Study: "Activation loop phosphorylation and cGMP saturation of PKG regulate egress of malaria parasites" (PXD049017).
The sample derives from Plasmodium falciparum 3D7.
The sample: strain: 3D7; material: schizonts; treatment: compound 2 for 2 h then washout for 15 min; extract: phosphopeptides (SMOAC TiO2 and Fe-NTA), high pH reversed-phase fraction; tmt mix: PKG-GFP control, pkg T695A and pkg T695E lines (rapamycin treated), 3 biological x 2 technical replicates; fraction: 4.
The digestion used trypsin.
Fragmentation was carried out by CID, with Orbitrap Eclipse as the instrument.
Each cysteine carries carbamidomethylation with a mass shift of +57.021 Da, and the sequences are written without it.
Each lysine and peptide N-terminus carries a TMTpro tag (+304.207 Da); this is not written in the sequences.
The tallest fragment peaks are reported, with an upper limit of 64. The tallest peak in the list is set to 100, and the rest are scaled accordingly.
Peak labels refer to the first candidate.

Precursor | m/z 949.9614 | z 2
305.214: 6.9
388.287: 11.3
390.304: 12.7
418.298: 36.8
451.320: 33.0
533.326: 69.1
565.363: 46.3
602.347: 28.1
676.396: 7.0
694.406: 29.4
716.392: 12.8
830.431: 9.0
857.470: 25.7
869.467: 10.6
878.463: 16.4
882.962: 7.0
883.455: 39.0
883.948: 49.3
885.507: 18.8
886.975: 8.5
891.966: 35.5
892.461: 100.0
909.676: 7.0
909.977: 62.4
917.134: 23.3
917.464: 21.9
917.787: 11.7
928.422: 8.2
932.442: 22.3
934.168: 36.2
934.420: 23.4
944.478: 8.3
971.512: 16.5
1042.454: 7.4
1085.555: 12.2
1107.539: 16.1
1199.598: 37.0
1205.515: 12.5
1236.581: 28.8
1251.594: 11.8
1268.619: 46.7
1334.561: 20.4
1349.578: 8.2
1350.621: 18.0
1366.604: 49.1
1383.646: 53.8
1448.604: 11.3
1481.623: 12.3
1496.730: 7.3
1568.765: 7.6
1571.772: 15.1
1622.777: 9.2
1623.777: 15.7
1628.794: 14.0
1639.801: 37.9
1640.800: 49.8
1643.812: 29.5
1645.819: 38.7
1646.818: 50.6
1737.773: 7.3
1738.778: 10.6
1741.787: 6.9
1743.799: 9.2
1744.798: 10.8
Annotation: {"y1 +K": 451.320, "y2 +N": 565.363, "y3 +E": 694.406, "y4 +Y": 857.470, "y5 +N": 971.512, "y6 +N": 1085.555, "y7 +N": 1199.598, "y8 +S[+79.9663]": 1366.604, "y9 +D": 1481.623, "b1 +I": 418.298, "b2 +D": 533.326, "b6": 1042.454, "b7 +Y": 1205.515, "b8 +E": 1334.561, "b9 +N": 1448.604, "y3-H2O": 676.396, "y8-H3PO4": 1268.619, "y8-NH3": 1349.578, "y9-H3PO4": 1383.646, "b3-H3PO4": 602.347, "b4-H3PO4": 716.392, "b5-H3PO4": 830.431, "b6-H3PO4": 944.478, "b7-H3PO4": 1107.539, "b8-H3PO4": 1236.581, "b9-H3PO4": 1350.621, "a1": 390.304, "cleaved tag": 305.214}
Best candidate: IDS[+79.9663]NNNYENK
P(correct): 0.99
Formula: C65[13C]14H126N17[15N]4O30P
Precursor mass error: +0.8 ppm
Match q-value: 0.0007
From protein: Uncharacterized protein (PF3D7_0416900, C0H4A9)
Order not shown by the fragments: none